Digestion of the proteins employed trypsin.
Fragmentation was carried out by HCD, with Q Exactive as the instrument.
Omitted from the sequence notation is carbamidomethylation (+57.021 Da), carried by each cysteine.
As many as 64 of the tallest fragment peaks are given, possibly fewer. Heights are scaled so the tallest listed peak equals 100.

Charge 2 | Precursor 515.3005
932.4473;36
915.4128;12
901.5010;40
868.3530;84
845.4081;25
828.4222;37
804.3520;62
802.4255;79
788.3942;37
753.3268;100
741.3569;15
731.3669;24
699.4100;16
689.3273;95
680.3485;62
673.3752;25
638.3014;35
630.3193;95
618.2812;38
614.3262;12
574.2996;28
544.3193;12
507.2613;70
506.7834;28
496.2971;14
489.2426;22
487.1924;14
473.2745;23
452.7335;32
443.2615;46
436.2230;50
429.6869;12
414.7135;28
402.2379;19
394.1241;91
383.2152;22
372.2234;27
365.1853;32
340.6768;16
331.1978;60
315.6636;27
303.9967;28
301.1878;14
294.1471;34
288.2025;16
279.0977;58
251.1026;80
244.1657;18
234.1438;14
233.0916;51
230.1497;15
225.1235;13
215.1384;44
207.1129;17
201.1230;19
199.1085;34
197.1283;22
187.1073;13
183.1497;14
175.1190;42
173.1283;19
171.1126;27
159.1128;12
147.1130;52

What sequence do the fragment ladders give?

In neutral form, the 2+ precursor at m/z 515.3005 has a mass of 1028.586 Da.

Here is the y series, read from the C-terminus and starting from water plus a proton (19.018):
y1 147.1130: +128.0952 = K
y2 234.1438: +87.0308 = S
y3 331.1978: +97.0540 = P
y4 402.2379: +71.0401 = A
y5 473.2745: +71.0366 = A
y7 673.3752: +200.1007 = perhaps L/I + S, or T + V (order unknown)
y8 802.4255: +129.0503 = E
y9 901.5010: +99.0755 = V
Final y -> MH+: 128.09 = K

The steps fix KVE[200.1007 Da]AAPSK, where a mass stands for residues that they leave open.

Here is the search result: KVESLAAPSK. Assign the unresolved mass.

200.1007 = SL (calculated 200.116)
Total: 1028.587 Da calculated, 1028.586 Da from the precursor.

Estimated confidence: secure, 99%
Ions assigned: 802.4255 -> y(8), 331.1978 -> y(3), 147.1130 -> y(1), 901.5010 -> y(9), 506.7834 -> precursor-NH3++, 673.3752 -> y(7), 473.2745 -> y(5), 402.2379 -> y(4), 699.4100 -> b(7), 234.1438 -> y(2)
Another precursor seems to contribute: VSNLENEAR/2 at m/z 516.26, with 175.1190 -> y(1), 187.1073 -> b(2), 489.2426 -> y(4), 618.2812 -> y(5), 731.3669 -> y(6), 845.4081 -> y(7), 932.4473 -> y(8)